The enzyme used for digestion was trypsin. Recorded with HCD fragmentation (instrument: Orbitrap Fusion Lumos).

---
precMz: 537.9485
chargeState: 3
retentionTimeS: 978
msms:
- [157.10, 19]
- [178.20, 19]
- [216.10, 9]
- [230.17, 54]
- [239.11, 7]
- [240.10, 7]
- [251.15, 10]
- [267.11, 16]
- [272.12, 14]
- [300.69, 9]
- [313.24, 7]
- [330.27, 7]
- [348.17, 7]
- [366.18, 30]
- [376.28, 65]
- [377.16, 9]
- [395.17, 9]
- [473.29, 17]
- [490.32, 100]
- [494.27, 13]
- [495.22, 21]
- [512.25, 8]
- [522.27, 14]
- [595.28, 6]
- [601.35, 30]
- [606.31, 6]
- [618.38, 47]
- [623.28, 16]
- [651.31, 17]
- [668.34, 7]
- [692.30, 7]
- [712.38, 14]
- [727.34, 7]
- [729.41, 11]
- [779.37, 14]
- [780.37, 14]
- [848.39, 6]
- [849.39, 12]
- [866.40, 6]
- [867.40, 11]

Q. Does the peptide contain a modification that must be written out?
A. Yes, a TMT 6/10/11-plex tag on K12.

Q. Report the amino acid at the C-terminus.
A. Lysine, i.e. K.

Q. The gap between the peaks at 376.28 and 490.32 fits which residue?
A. Between the peaks lies a gap of 114.04, matching asparagine (N), for which the residue mass is 114.04.

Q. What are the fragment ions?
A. 157.10 is b2 | 216.10 is QS internal | 230.17 is tag ion | 239.11 is HE-CO internal | 251.15 is LH internal | 267.11 is HE internal | 272.12 is b3 | 366.18 is DLH internal | 376.28 is y1 | 377.16 is HEQ-H2O internal | 395.17 is HEQ internal | 473.29 is y2-NH3 | 490.32 is y2 | 494.27 is a5 | 495.22 is DLHE internal | 522.27 is b5 | 601.35 is y3-NH3 | 618.38 is y3 | 651.31 is b6 | 729.41 is y4-NH3 | 779.37 is b7 | 848.39 is b8-H2O | 866.40 is b8

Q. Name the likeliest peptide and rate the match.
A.
#1 GVDLHEQSQQNK(tmt) 99%

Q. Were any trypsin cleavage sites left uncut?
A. The peptide contains none.

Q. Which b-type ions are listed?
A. b2, b3, b5, b6, b7 and b8.

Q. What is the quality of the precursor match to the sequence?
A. With a calculated m/z of 537.9478, the error comes to +1.3 ppm.

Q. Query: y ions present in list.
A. y1, y2 and y3.